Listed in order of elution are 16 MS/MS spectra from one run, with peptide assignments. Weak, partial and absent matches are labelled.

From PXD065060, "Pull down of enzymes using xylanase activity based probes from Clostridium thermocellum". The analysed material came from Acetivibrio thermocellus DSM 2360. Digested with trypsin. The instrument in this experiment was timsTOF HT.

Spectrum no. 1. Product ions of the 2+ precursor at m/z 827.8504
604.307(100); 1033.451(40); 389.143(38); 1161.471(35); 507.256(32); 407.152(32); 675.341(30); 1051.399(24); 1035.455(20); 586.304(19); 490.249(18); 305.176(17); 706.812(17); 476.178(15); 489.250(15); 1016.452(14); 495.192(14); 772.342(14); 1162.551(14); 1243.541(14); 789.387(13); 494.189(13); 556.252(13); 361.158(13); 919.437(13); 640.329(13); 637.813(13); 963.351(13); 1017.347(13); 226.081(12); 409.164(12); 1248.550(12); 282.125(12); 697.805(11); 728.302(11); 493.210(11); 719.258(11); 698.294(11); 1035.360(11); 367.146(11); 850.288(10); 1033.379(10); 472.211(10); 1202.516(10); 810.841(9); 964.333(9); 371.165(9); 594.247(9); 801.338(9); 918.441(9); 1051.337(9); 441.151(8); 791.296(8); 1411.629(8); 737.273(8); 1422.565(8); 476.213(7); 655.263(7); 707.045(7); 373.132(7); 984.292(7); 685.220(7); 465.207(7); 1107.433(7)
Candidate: ENYSQDENAPW(ox)ASK (likely)
Fragment matches: 226.081 [b2-H2O] | 305.176 [y3] | 373.132 [internal QDE] | 389.143 [b3-H2O] | 407.152 [b3] | 476.178 [b4-H2O] | 489.250 [y4-H2O] | 494.189 [b4] | 507.256 [y4] | 586.304 [y5-H2O] | 604.307 [y5] | 675.341 [y6] | 697.805 [y12-NH3^2] | 719.258 [b6-H2O] | 737.273 [b6] | 789.387 [y7] | 918.441 [y8] | 963.351 [b8-NH3] | 1016.452 [y9-NH3] | 1033.379 [b9-H2O] | 1033.451 [y9] | 1051.399 [b9] | 1248.550 [y11] | 1411.629 [y12]

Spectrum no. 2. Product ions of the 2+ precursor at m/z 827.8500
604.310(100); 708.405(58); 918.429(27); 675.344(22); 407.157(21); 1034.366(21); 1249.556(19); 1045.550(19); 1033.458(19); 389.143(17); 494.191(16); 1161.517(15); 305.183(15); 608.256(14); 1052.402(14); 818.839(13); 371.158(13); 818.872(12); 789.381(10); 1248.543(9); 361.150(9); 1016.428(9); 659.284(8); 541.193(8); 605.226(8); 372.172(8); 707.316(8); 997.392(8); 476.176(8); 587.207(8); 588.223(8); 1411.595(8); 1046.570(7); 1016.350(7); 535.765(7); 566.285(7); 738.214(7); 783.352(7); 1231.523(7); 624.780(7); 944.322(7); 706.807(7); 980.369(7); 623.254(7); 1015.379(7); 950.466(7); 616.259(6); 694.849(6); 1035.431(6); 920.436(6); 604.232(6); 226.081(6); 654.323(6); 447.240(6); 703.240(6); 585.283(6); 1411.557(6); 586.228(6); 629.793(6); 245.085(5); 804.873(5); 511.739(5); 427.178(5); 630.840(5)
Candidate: ENYSQDENAPW(ox)ASK (likely); ENYSQDENAP(ox)WASK (long shot)
The peaks do not settle the modification site.
Fragment matches under the best match: 226.081 [b2-H2O] | 305.183 [y3] | 361.150 [internal W(ox)AS] | 389.143 [b3-H2O] | 407.157 [b3] | 476.176 [b4-H2O] | 494.191 [b4] | 604.232 [b5-H2O] | 604.310 [y5] | 605.226 [b5-NH3] | 616.259 [y11-NH3^2] | 624.780 [y11^2] | 675.344 [y6] | 789.381 [y7] | 818.839 [precursor-H2O^2] | 918.429 [y8] | 980.369 [b8] | 1016.428 [y9-NH3] | 1033.458 [y9] | 1034.366 [b9-NH3] | 1161.517 [y10] | 1231.523 [y11-NH3] | 1248.543 [y11] | 1411.595 [y12]

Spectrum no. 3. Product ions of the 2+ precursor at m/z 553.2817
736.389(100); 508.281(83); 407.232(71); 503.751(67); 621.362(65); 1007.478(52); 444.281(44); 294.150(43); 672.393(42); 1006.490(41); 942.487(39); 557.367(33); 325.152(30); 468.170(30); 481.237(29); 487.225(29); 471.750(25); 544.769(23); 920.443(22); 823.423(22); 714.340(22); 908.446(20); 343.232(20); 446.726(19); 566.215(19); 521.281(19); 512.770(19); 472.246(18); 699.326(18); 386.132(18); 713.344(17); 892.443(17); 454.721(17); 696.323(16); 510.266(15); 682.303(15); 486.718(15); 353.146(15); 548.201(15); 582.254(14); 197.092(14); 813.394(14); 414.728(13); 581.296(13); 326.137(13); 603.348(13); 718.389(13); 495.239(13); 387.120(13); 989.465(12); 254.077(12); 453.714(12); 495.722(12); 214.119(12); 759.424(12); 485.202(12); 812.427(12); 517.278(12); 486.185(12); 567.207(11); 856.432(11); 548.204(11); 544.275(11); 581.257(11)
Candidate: VNS(-h2o)SDLTLM(ox)K (very likely)
Fragment matches: 197.092 [b2-NH3] | 214.119 [b2] | 294.150 [y2] | 343.232 [y3-CH4SO] | 353.146 [b4-NH3] | 386.132 [internal NS(-h2o)SD] | 407.232 [y3] | 414.728 [y8-CH4SO^2] | 444.281 [y4-CH4SO] | 446.726 [y8^2] | 468.170 [b5-NH3] | 471.750 [y9-CH4SO^2] | 485.202 [b5] | 495.239 [y9-NH3^2] | 503.751 [y9^2] | 508.281 [y4] | 521.281 [precursor-CH4SO^2] | 544.275 [precursor-H2O^2] | 544.769 [precursor-NH3^2] | 557.367 [y5-CH4SO] | 581.257 [b6-NH3] | 603.348 [y5-H2O] | 621.362 [y5] | 672.393 [y6-CH4SO] | 682.303 [b7-NH3] | 699.326 [b7] | 718.389 [y6-H2O] | 736.389 [y6] | 759.424 [y7-CH4SO] | 812.427 [b8] | 823.423 [y7] | 892.443 [y8] | 942.487 [y9-CH4SO] | 989.465 [y9-NH3] | 1006.490 [y9]

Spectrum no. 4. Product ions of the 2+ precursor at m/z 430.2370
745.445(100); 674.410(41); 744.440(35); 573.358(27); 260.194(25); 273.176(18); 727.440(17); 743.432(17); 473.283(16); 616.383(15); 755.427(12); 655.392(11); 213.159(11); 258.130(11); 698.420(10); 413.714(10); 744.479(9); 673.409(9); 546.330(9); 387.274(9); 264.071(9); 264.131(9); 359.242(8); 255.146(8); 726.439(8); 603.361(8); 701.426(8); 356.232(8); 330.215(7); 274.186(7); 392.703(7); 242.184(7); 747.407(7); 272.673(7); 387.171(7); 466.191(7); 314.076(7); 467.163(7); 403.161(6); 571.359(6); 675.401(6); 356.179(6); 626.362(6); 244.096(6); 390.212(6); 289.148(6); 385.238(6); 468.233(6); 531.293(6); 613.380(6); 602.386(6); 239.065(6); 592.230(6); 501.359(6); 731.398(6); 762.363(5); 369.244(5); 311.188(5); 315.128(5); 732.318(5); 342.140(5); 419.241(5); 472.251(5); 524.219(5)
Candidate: unknown

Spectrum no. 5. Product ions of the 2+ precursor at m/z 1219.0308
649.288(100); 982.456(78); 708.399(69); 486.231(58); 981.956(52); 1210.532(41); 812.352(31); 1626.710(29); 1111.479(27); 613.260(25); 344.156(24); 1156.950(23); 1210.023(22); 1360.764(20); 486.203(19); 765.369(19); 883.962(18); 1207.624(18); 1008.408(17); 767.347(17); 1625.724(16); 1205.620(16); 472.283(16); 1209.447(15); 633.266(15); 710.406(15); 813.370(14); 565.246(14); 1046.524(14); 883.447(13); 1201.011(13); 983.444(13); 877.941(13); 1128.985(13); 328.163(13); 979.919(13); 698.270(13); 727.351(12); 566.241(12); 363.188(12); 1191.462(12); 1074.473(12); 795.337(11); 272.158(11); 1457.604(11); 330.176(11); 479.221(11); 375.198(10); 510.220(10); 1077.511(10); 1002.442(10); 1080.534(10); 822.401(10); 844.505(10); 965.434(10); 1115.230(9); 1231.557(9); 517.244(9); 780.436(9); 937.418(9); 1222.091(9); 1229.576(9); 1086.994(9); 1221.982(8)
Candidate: SQQAAYYGLTTEDEDSLSDDTK (likely)
Fragment matches: 272.158 [internal GLT] | 328.163 [internal QQA] | 344.156 [b3] | 363.188 [y3] | 486.231 [b5] | 565.246 [y5] | 649.288 [b6] | 765.369 [y7] | 795.337 [b7-NH3] | 812.352 [b7] | 813.370 [y15^2] | 965.434 [b9-NH3] | 982.456 [b9] | 1111.479 [y20^2] | 1210.023 [precursor-H2O^2] | 1210.532 [precursor-NH3^2] | 1625.724 [y15]

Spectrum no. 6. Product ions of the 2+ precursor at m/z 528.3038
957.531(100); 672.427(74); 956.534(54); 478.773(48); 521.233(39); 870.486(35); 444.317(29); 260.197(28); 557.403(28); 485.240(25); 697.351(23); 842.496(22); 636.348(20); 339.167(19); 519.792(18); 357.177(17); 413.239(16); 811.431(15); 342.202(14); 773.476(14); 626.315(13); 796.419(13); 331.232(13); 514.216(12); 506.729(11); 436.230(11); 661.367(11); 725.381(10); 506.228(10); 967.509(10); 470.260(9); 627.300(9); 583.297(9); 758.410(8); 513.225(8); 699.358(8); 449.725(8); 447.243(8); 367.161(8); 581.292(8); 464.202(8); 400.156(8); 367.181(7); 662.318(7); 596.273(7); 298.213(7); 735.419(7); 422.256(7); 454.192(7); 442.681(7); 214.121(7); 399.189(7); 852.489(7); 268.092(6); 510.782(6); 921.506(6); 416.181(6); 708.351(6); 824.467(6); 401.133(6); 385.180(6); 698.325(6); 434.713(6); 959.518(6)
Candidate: VNS(-h2o)TDLLALK (very likely)
Fragment matches: 214.121 [b2] | 260.197 [y2] | 298.213 [internal LLA] | 331.232 [y3] | 342.202 [internal DLL] | 367.161 [b4-NH3] | 399.189 [internal S(-h2o)TDL] | 413.239 [y8-NH3^2] | 444.317 [y4] | 470.260 [y9-NH3^2] | 478.773 [y9^2] | 519.792 [precursor-NH3^2] | 557.403 [y5] | 672.427 [y6] | 708.351 [b7-NH3] | 725.381 [b7] | 773.476 [y7] | 796.419 [b8] | 842.496 [y8] | 956.534 [y9]

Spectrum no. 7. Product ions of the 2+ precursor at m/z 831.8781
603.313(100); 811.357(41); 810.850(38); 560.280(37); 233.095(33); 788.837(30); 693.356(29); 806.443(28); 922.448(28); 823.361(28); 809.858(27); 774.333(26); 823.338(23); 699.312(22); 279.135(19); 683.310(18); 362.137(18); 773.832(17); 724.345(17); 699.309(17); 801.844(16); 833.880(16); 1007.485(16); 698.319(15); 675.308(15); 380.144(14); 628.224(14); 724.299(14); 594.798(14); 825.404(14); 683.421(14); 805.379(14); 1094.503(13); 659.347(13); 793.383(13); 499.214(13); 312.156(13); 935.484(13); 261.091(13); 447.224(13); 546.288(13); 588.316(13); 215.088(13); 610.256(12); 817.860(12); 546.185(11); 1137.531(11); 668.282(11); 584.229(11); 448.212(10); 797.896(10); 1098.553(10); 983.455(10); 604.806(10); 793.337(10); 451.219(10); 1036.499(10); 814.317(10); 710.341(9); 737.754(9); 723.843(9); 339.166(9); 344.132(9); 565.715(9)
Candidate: MESSEYELFVDGQK at M+1 (very likely)
Fragment matches: 233.095 [a2] | 261.091 [b2] | 447.224 [y4] | 546.185 [b5-H2O] | 546.288 [y5] | 693.356 [y6] | 806.443 [y7] | 935.484 [y8] | 1098.553 [y9]

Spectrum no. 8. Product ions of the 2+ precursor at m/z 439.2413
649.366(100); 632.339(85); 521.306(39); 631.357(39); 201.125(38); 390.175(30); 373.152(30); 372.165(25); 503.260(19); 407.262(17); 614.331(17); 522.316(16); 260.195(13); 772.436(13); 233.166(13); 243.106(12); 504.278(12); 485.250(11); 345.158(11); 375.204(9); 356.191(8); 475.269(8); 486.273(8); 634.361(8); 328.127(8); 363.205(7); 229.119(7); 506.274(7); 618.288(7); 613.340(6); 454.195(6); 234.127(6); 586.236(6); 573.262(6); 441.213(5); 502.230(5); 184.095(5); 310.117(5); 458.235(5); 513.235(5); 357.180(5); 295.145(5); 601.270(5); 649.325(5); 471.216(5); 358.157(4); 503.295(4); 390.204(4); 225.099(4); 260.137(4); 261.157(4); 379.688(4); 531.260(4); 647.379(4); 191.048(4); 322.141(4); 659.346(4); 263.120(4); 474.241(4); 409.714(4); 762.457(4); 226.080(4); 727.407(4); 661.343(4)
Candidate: DLFNQIK (likely)
Fragment matches: 201.125 [a2] | 229.119 [b2] | 260.195 [y2] | 356.191 [internal NQI] | 375.204 [internal LFN] | 390.175 [internal FNQ] | 503.260 [internal LFNQ] | 601.270 [b5-NH3] | 618.288 [b5] | 632.339 [y5-NH3] | 649.366 [y5] | 762.457 [y6]

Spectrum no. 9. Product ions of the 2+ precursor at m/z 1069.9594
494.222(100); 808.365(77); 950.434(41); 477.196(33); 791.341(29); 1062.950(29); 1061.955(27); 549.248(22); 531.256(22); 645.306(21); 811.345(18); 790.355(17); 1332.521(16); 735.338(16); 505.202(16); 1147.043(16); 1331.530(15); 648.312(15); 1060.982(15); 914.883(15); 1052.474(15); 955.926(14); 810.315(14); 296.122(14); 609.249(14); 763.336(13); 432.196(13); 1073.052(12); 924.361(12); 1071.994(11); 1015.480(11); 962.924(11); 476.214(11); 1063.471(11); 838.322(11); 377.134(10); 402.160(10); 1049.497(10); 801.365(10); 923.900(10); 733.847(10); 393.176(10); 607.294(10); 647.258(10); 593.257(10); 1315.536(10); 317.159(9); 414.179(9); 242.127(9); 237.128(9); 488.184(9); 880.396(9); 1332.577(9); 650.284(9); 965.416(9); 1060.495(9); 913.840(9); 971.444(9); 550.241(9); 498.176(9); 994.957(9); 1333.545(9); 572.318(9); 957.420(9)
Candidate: IGTC(cam)VNYPFYNNSDPTYN (near certain)
Termini: one end was not made by the enzyme
Fragment matches: 296.122 [y2] | 414.179 [b4-H2O] | 432.196 [b4] | 476.214 [y4-H2O] | 477.196 [y4-NH3] | 494.222 [y4] | 531.256 [b5] | 609.249 [y5] | 645.306 [b6] | 790.355 [b7-H2O] | 791.341 [b7-NH3] | 808.365 [b7] | 810.315 [y7] | 924.361 [y8] | 1052.474 [b9] | 1331.530 [y11]

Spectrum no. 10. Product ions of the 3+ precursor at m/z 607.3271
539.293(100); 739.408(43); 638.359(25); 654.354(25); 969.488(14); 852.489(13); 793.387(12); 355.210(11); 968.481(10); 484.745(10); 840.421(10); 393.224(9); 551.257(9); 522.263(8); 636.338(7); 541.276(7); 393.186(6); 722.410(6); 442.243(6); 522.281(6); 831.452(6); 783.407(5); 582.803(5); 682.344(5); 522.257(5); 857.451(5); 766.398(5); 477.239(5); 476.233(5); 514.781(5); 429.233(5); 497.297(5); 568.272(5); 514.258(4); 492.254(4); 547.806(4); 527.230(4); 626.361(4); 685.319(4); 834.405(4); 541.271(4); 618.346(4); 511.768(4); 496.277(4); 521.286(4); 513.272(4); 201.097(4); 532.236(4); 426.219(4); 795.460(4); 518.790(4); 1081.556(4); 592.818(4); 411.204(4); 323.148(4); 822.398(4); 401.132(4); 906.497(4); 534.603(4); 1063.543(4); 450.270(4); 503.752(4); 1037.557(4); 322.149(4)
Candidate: GTWT(-h2o)LLEGQLTVPSHAK (likely); GT(-h2o)WTLLEGQLTVPSHAK (long shot)
The peaks do not settle the modification site.
Fragment matches under the best match: 322.149 [internal PSH] | 355.210 [y3] | 393.186 [internal PSHA] | 442.243 [y4] | 521.286 [y5-H2O] | 522.263 [y5-NH3] | 539.293 [y5] | 541.276 [b5] | 626.361 [a6] | 636.338 [b6-H2O] | 638.359 [y6] | 654.354 [b6] | 739.408 [y7] | 783.407 [b7] | 822.398 [b8-H2O] | 831.452 [y15^2] | 840.421 [b8] | 852.489 [y8] | 968.481 [b9] | 1037.557 [y10] | 1063.543 [b10-H2O] | 1081.556 [b10]

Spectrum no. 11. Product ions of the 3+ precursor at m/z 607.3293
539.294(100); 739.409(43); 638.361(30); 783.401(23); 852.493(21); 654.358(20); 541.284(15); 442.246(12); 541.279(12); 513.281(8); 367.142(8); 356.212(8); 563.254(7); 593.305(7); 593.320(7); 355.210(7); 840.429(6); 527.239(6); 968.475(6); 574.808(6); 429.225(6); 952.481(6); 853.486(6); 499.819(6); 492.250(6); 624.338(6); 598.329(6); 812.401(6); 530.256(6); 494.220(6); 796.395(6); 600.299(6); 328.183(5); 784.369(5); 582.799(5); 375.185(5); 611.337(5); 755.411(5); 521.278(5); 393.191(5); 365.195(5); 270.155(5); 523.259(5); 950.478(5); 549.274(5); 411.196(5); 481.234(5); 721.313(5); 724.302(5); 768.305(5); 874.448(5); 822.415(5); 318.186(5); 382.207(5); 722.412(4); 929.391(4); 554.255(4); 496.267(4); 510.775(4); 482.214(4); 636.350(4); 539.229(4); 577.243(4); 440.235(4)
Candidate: GT(-h2o)WTLLEGQLTVPSHAK (toss-up); GTWT(-h2o)LLEGQLTVPSHAK (long shot); GTWTLLE(-h2o)GQLTVPSHAK (long shot)
The peaks do not settle the modification site.
Fragment matches under the best match: 270.155 [y5^2] | 355.210 [y3] | 393.191 [internal PSHA] | 442.246 [y4] | 510.775 [y10-NH3^2] | 513.281 [a5] | 521.278 [y5-H2O] | 523.259 [b5-H2O] | 539.294 [y5] | 541.279 [b5] | 574.808 [y11-H2O^2] | 636.350 [b6-H2O] | 638.361 [y6] | 654.358 [b6] | 739.409 [y7] | 755.411 [a7] | 783.401 [b7] | 822.415 [b8-H2O] | 840.429 [b8] | 852.493 [y8] | 950.478 [b9-H2O] | 968.475 [b9]

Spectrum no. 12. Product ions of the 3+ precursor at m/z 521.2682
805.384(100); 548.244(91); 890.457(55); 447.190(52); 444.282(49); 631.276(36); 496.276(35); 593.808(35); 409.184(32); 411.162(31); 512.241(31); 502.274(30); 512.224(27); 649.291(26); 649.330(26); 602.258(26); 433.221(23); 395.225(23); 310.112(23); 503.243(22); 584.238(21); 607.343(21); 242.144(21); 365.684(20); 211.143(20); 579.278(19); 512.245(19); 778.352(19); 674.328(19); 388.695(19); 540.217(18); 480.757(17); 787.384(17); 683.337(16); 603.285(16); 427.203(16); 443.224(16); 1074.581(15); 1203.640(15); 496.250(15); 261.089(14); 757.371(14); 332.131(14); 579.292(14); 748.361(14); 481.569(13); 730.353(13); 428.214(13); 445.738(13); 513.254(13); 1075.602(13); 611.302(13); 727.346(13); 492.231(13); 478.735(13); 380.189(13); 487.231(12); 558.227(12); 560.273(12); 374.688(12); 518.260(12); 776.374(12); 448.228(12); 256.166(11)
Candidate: NLMEALAT(-h2o)EYPTVK (long shot); NLMEALATE(-h2o)YPTVK (long shot)
The peaks do not settle the modification site.
Fragment matches under the best match: 444.282 [y4] | 445.738 [y8^2] | 502.274 [y9^2] | 593.808 [y11-NH3^2] | 607.343 [y5] | 890.457 [y8] | 1074.581 [y10] | 1203.640 [y11]

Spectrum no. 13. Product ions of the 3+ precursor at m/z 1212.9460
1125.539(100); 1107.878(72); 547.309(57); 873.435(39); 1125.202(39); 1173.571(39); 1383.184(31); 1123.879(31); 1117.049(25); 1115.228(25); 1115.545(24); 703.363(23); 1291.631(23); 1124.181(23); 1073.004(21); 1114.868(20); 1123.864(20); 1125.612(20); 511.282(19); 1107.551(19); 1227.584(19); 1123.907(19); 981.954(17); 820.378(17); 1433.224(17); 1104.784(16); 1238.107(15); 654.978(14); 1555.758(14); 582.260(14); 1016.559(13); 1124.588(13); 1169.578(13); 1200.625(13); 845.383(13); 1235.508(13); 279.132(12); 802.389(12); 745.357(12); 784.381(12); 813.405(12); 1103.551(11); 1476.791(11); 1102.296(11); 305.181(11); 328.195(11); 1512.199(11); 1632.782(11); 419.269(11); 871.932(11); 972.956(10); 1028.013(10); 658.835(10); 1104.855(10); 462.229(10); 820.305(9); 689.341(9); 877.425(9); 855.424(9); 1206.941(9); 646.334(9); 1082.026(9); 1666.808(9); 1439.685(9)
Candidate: ITAAATSGEAPDITQVGSTW(diox)TAAIGAM(ox)EGALVELTGK (long shot)
Fragment matches: 305.181 [y3] | 511.282 [b6-H2O] | 547.309 [y5] | 646.334 [y13^2] | 784.381 [b9-H2O] | 802.389 [b9] | 855.424 [b10-H2O] | 873.435 [b10] | 1016.559 [y10] | 1169.578 [y23^2] | 1206.941 [precursor-H2O^3] | 1291.631 [y13]

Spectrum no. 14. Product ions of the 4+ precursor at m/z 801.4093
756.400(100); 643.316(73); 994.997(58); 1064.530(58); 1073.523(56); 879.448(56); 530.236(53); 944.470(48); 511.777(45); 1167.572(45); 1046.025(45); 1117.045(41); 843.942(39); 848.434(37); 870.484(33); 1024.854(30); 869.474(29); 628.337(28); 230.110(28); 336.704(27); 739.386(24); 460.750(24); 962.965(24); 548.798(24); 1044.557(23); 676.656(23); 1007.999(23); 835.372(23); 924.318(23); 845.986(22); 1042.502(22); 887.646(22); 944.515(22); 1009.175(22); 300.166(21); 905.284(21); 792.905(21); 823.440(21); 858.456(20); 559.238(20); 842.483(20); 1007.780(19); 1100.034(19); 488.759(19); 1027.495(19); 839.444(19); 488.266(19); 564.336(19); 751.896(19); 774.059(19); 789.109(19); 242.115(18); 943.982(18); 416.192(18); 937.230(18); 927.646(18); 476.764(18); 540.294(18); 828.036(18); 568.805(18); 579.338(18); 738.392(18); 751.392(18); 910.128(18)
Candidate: INTQWLLTSGTTEANAWKS(-h2o)TLVGHDTFTK (long shot); INTQWLLTSGTTEANAWKST(-h2o)LVGHDTFTK (long shot); INTQWLLTSGTTEANAWKSTLVGHDT(-h2o)FTK (long shot); INTQWLLTSGTTEANAWKSTLVGHDTFT(-h2o)K (long shot)
The peaks do not settle the modification site.
Fragment matches under the best match: 416.192 [internal TQW] | 530.236 [internal NTQW] | 643.316 [b5] | 738.392 [b6-H2O] | 739.386 [b6-NH3] | 751.392 [y13^2] | 751.896 [y13^2+i] | 756.400 [b6] | 843.942 [y15^2] | 869.474 [b7] | 879.448 [y16^2] | 943.982 [y17^2] | 1064.530 [y20-H2O^2] | 1073.523 [y20^2] | 1117.045 [y21^2] | 1167.572 [y22^2]

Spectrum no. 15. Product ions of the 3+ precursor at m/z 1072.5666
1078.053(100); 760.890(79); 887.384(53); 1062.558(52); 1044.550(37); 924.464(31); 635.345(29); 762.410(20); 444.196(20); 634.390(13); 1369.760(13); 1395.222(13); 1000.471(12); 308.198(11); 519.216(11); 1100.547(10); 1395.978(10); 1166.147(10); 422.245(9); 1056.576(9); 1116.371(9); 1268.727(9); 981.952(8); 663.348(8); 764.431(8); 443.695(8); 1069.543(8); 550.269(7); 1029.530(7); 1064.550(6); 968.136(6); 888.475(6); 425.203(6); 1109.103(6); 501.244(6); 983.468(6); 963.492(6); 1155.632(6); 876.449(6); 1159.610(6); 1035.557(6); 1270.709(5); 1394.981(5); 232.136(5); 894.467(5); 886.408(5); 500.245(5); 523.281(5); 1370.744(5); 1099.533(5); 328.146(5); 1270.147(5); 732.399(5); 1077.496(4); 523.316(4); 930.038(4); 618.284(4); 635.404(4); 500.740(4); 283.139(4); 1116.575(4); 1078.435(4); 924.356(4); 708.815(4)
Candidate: PAFYAIVNSVPPLPTEPPVQVIPGDVNGDGR (very likely)
Fragment matches: 308.198 [internal PPL] | 425.203 [internal PTEP] | 500.245 [y10^2] | 550.269 [b5] | 634.390 [internal PPVQVI] | 663.348 [b6] | 762.410 [b7] | 876.449 [b8] | 886.408 [y9] | 963.492 [b9] | 1044.550 [b10-H2O] | 1062.558 [b10] | 1159.610 [b11] | 1369.760 [b13]

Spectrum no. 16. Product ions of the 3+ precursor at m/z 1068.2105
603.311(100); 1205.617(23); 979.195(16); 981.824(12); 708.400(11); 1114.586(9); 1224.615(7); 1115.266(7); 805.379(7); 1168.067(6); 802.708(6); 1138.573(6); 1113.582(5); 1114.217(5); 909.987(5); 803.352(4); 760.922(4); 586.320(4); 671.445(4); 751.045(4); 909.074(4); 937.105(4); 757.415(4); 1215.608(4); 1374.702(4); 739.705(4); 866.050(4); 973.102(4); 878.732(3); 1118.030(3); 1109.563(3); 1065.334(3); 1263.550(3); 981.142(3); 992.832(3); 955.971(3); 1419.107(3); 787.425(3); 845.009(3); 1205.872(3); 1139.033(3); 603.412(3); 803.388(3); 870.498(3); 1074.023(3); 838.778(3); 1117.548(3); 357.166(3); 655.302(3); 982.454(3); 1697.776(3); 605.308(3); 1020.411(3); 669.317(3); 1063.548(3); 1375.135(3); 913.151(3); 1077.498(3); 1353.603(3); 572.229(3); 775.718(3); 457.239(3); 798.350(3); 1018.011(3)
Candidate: INTQWLLTSGTT(-h2o)EANAWKSTLVGHDTFTK (long shot); INTQWLLTSGT(-h2o)TEANAWKSTLVGHDTFTK (long shot); INTQWLLTSGTTE(-h2o)ANAWKSTLVGHDTFTK (long shot)
The peaks do not settle the modification site.
Fragment matches under the best match: 457.239 [b4] | 603.311 [y11^2] | 805.379 [y7] | 1114.586 [b10] | 1205.617 [y11] | 1215.608 [y23-NH3^2]